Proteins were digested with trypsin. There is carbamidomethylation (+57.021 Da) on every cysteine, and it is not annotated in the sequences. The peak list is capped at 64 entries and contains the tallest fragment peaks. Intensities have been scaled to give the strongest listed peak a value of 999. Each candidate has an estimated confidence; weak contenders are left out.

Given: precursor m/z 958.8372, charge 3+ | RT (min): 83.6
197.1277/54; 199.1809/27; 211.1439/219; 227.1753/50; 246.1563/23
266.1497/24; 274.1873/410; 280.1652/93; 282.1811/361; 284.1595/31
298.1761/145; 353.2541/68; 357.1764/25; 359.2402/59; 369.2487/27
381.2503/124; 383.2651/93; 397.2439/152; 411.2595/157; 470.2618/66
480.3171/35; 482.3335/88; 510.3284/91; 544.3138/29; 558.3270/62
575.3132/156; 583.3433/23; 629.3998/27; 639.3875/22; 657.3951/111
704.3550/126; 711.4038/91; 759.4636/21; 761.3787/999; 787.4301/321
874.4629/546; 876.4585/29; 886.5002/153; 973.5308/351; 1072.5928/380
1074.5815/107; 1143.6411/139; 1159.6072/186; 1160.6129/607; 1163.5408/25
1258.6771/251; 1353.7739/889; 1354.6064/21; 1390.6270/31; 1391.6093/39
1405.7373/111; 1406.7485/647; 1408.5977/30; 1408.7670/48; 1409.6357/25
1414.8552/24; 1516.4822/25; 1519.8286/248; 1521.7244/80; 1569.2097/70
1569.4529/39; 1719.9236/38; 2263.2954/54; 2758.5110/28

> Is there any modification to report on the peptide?
No, none to report.

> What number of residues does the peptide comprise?
Number of residues: 26.

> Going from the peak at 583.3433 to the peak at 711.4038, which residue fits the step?
The residue matching the gap of 128.0605 is glutamine (Q), residue mass 128.0586.

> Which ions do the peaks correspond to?
199.1809 is a2; 211.1439 is IP internal; 227.1753 is b2; 246.1563 is y2; 282.1811 is PLA internal; 357.1764 is LDQ internal; 359.2402 is y3; 369.2487 is VVLG internal; 381.2503 is GIPL internal; 383.2651 is LAVV internal; 470.2618 is b4; 480.3171 is PLAVV internal; 575.3132 is y5; 583.3433 is b5; 704.3550 is y6; 711.4038 is b6; 761.3787 is y7; 874.4629 is b7; 973.5308 is y9; 1072.5928 is y10; 1143.6411 is y11; 1163.5408 is b9; 1353.7739 is y13; 1390.6270 is b12-H2O; 1391.6093 is b12-NH3; 1521.7244 is b13

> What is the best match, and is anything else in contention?
  LLDQLQYCESTGIPLAVVLGESELAR | high
Likely interfering peptide: VPSLIFVSWVPSTLDVR, charge 2, m/z 958.04; its peaks: 197.1277 is b2; 274.1873 is y2; 284.1595 is b3; 397.2439 is b4; 510.3284 is b5; 657.3951 is b6; 787.4301 is y7; 886.5002 is y8; 1159.6072 is y10; 1258.6771 is y11